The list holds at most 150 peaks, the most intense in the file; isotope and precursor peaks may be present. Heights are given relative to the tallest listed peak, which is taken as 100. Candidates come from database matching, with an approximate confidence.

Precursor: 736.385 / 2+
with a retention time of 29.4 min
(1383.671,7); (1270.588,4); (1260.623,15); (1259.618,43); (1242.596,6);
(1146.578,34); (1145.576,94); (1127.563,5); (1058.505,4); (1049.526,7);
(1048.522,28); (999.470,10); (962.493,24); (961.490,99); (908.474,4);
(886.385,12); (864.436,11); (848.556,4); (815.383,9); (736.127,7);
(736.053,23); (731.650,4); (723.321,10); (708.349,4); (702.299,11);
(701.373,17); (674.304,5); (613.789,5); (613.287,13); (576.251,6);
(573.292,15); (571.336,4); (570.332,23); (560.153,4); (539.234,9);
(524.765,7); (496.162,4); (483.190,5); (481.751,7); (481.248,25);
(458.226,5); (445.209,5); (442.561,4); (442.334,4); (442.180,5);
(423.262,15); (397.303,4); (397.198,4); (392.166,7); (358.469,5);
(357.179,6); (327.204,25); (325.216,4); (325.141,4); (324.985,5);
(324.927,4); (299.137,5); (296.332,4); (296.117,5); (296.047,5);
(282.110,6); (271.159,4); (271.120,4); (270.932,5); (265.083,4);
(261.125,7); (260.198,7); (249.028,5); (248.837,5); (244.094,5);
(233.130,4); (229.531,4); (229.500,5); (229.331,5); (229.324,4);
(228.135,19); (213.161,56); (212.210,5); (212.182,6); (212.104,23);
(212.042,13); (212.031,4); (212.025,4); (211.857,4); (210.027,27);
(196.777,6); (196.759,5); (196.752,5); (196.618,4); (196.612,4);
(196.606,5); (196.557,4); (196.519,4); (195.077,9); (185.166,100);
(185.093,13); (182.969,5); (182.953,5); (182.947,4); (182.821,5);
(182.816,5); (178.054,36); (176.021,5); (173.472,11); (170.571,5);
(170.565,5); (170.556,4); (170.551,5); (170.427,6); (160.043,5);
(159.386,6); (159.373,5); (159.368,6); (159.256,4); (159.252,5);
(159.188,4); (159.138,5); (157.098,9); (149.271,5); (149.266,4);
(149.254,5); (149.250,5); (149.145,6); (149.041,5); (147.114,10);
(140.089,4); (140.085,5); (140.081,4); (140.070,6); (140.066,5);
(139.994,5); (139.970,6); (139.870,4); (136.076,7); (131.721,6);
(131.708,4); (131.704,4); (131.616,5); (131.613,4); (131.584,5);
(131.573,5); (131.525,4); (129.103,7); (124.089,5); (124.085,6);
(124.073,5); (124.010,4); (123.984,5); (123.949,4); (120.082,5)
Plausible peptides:
- VINPSPYMFYLK, probability 0.99
Modified residues: none
Theoretical neutral mass: 1470.7581 Da
Bonds covered: 10 of 11
Taxon: Kuenenia stuttgartiensis
Order taken from the database: V1-I2
Fragment matches:
- immonium F, 120.082
- y1-H2O+, 129.103
- immonium Y, 136.076
- y1+, 147.114
- internal-PS-CO, 157.098
- internal-PS, 185.093
- a2+, 185.166
- internal-NP, 212.104
- b2+, 213.161
- internal-IN, 228.135
- internal-PY-CO, 233.130
- y2+, 260.198
- internal-PY, 261.125
- internal-NPS, 299.137
- b3+, 327.204
- internal-PYM, 392.166
- y3+, 423.262
- internal-YMF, 442.180
- internal-PSPY, 445.209
- y7++, 481.248
- y7++ M+1, 481.751
- y8++, 524.765
- internal-PYMF, 539.234
- y4+, 570.332
- y4+ M+1, 571.336
- y9++, 573.292
- internal-PSPYM, 576.251
- y5+, 701.373
- internal-PYMFY, 702.299
- internal-PSPYMF, 723.321
- internal-PYMFYL, 815.383
- y6+, 864.436
- y7+, 961.490
- y7+ M+1, 962.493
- y8+, 1048.522
- y8+ M+1, 1049.526
- y9-H2O+, 1127.563
- y9+, 1145.576
- y9+ M+1, 1146.578
- y10-NH3+, 1242.596
- y10+, 1259.618
- y10+ M+1, 1260.623

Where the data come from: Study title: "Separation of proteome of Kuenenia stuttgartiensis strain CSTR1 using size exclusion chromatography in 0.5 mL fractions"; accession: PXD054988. This one is from Candidatus Kuenenia stuttgartensis. Sample conditions: run type: fraction series; strain: CSTR1; material: cell extract; extract: size exclusion fraction F18 (0.5 mL); fraction: F18. Cleaved with trypsin. Instrument: Orbitrap Fusion, HCD.